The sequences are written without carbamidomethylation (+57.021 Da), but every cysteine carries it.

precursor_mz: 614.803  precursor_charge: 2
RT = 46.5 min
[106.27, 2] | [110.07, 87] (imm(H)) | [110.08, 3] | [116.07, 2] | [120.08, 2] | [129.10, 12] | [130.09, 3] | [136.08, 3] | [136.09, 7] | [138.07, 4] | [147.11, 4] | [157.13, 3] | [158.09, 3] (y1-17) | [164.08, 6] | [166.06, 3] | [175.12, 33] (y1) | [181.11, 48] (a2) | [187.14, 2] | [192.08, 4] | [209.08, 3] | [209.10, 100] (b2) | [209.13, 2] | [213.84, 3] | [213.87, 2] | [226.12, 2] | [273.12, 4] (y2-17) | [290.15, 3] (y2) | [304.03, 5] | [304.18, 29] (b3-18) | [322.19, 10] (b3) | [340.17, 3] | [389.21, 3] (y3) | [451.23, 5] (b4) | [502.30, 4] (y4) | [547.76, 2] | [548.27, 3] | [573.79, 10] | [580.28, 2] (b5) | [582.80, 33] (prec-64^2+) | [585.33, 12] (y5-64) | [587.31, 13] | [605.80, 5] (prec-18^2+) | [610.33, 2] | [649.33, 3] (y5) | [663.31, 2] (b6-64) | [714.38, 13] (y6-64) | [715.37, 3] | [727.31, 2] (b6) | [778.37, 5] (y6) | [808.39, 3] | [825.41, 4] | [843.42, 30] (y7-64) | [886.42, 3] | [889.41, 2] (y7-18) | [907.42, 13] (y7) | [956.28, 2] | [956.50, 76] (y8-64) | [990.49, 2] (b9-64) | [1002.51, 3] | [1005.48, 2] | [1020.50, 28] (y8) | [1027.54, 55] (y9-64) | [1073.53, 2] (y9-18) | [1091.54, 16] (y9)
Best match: HAIEEM(ox)LVDR
Estimated confidence: 0.99
PTMs: oxidation on M6
Molecular formula: C51H85N15O18S
Matched intensity: 83%
Bonds covered: 9 of 9
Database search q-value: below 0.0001
Protein match: Glutamine synthetase (glnA, A0ABN0BC61)
Position in protein: 439-448
Protein's organism: Helicobacter cinaedi

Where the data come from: Origin (species): Helicobacter cinaedi CCUG 18818 = ATCC BAA-847. Recorded for this sample: strain: ATCC BAA-847. The proteins underwent trypsin digestion. The data come from Q Exactive HF.